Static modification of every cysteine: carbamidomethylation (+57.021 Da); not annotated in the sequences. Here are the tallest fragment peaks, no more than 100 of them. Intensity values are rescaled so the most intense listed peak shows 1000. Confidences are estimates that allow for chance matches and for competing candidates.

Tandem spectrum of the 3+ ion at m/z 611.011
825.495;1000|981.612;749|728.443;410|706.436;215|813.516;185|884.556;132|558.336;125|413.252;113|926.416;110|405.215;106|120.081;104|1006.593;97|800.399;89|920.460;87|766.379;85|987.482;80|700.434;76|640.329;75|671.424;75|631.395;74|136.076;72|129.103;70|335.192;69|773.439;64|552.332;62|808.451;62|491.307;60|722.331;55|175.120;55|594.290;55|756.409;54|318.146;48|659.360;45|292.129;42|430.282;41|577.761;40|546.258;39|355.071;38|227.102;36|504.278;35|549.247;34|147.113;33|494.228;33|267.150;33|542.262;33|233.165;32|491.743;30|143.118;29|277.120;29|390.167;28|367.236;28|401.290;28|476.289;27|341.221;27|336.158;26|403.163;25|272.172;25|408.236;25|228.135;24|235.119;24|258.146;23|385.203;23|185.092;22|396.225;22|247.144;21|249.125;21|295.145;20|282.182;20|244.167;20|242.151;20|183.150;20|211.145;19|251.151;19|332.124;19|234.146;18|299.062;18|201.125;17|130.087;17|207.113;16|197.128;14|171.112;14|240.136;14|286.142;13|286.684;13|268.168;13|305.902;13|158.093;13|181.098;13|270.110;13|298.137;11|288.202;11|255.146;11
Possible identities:
1. YQLVLPEYPGIQGVVR	very high, 99%
PTMs: none
Monoisotopic mass: 1830.0040 Da
Intensity explained: 37%
Bonds covered: 9 of 15
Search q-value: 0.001
Source protein: NAD(P)H-hydrate epimerase (BN1205_002190, A0A0F7V846)
Protein's organism: Toxoplasma gondii
Precursor neutral mass: 1830.011 Da
Residues the ladder does not order: Y1-Q2, L5-Y8, G13-V15
Fragment annotation:
m/z 136.076: imm Y
m/z 158.093: y1-17
m/z 175.120: y1
m/z 268.168: internal PGI
m/z 292.129: b2
m/z 318.146: internal YPG
m/z 341.221: internal QLV
m/z 390.167: internal PEY
m/z 396.225: internal PGIQ
m/z 405.215: b3
m/z 413.252: y8^2+
m/z 430.282: y4
m/z 476.289: a4
m/z 504.278: b4
m/z 558.336: y5
m/z 671.424: y6
m/z 728.443: y7
m/z 825.495: y8

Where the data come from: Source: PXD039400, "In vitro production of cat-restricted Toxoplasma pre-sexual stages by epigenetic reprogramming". The study's record names Homo sapiens and Toxoplasma gondii RH. Recorded for this sample: strain: RH AP2XII-1 mAID / AP2XI-2 mAID; material: infected human foreskin fibroblast cells; genotype: AP2XII-1 and AP2XI-2 conditional double knockdown (auxin-inducible degron); treatment: indole-3-acetic acid (AP2 depletion); time: 48 h; medium: DMEM with 10% fetal bovine serum. Digestion enzyme: trypsin. Acquired on Q Exactive HF.